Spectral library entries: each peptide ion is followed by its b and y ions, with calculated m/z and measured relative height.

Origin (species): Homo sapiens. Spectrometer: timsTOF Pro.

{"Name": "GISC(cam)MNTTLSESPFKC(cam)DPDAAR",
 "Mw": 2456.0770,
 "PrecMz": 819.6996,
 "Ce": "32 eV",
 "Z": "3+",
 "peaks": [[317.193, 57, "y3"], [418.175, 31, "b4"], [529.273, 28, "y5"], [588.777, 51, "y10++"], [632.293, 68, "y11++"], [663.259, 10, "b6"], [696.814, 56, "y12++"], [796.872, 27, "y14++"], [804.331, 58, "y7"], [847.396, 28, "y15++"], [897.920, 43, "y16++"], [954.941, 51, "y17++"], [1020.462, 53, "y18++"], [1100.477, 26, "y19++"], [1143.993, 100, "y20++"]]}

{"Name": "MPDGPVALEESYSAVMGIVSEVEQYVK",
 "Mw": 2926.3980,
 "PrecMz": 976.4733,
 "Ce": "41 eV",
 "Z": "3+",
 "peaks": [[409.245, 38, "y3"], [537.303, 85, "y4"], [597.270, 58, "b6"], [666.346, 40, "y5"], [691.355, 47, "y12++"], [765.414, 15, "y6"], [781.391, 68, "b8"], [894.457, 62, "y7"], [910.434, 31, "b9"], [981.489, 62, "y8"], [1039.476, 12, "b10"], [1080.557, 79, "y9"], [1126.509, 26, "b11"], [1193.641, 18, "y10"], [1250.663, 12, "y11"], [1376.604, 100, "b13"], [1381.703, 85, "y12"], [1447.641, 36, "b14"], [1546.709, 12, "b15"]]}

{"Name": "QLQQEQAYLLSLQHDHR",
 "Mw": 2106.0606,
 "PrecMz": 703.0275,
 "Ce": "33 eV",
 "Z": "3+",
 "peaks": [[564.264, 36, "y4"], [641.339, 22, "y10++"], [692.322, 12, "y5"], [740.886, 46, "y12++"], [805.406, 27, "y6"], [869.437, 33, "y14++"], [892.438, 11, "y7"], [933.466, 100, "y15++"], [1118.607, 33, "y9"], [1480.766, 13, "y12"]]}

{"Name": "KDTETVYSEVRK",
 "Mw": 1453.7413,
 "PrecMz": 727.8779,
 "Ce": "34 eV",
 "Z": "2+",
 "peaks": [[402.282, 56, "y3"], [474.219, 86, "b4"], [575.267, 70, "b5"], [618.357, 12, "y5"], [674.336, 11, "b6"], [781.420, 60, "y6"], [837.399, 22, "b7"], [880.489, 100, "y7"], [924.431, 71, "b8"], [981.536, 49, "y8"], [1053.474, 46, "b9"], [1110.579, 11, "y9"], [1152.542, 14, "b10"], [1211.627, 75, "y10"], [1326.654, 11, "y11"]]}

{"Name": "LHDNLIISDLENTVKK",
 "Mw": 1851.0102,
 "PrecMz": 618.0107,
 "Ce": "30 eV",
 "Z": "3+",
 "peaks": [[251.150, 36, "b2"], [359.708, 100, "y6++"], [366.177, 50, "b3"], [416.250, 49, "y7++"], [453.756, 61, "b8++"], [480.220, 27, "b4"], [573.822, 66, "y10++"], [589.367, 63, "y5"], [593.304, 96, "b5"], [630.364, 67, "y11++"], [706.388, 82, "b6"], [718.409, 69, "y6"], [801.441, 57, "y14++"], [819.472, 33, "b7"], [831.493, 40, "y7"], [869.970, 58, "y15++"], [906.504, 23, "b8"], [946.520, 20, "y8"], [1033.552, 42, "y9"], [1146.636, 47, "y10"], [1259.721, 10, "y11"]]}

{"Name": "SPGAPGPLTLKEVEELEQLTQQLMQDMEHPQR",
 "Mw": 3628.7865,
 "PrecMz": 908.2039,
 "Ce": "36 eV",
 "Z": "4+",
 "peaks": [[242.114, 74, "b3"], [313.151, 100, "b4"], [400.230, 40, "y3"], [410.203, 37, "b5"], [456.703, 69, "y7++"], [467.225, 22, "b6"], [537.289, 9, "y4"], [574.819, 65, "b12++"], [586.253, 53, "y9++"], [624.353, 20, "b13++"], [642.795, 74, "y10++"], [688.875, 37, "b14++"], [706.824, 59, "y11++"], [770.853, 20, "y12++"], [778.409, 54, "b9"], [797.372, 31, "y6"], [809.938, 56, "b16++"], [821.377, 62, "y13++"], [877.919, 96, "y14++"], [891.493, 53, "b10"], [912.399, 8, "y7"], [938.489, 29, "b18++"], [941.949, 53, "y15++"], [995.031, 43, "b19++"], [1006.470, 25, "y16++"], [1019.588, 36, "b11"], [1063.012, 9, "y17++"], [1109.584, 16, "b21++"], [1127.533, 21, "y18++"], [1148.631, 8, "b12"], [1171.498, 20, "y9"], [1192.054, 66, "y19++"], [1230.155, 26, "b23++"], [1241.589, 17, "y20++"], [1306.110, 47, "y21++"], [1370.157, 33, "y22++"], [1376.742, 20, "b14"], [1412.641, 8, "y11"]]}

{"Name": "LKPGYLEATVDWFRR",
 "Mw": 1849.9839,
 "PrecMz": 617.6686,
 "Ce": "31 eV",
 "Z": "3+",
 "peaks": [[242.186, 57, "b2"], [332.688, 45, "y4++"], [525.778, 47, "y8++"], [536.805, 26, "b10++"], [590.299, 46, "y9++"], [646.841, 64, "y10++"], [664.368, 65, "y4"], [728.373, 35, "y11++"], [756.883, 29, "y12++"], [779.395, 30, "y5"], [805.410, 100, "y13++"], [872.488, 36, "b8"], [1050.548, 9, "y8"], [1179.591, 9, "y9"], [1455.738, 10, "y11"]]}

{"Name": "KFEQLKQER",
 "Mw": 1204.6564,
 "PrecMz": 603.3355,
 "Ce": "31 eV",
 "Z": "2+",
 "peaks": [[405.213, 49, "b3"], [432.220, 31, "y3"], [560.315, 15, "y4"], [646.356, 72, "b5"], [673.399, 28, "y5"], [801.458, 55, "y6"], [902.509, 14, "b7"], [930.500, 100, "y7"], [1077.569, 82, "y8"]]}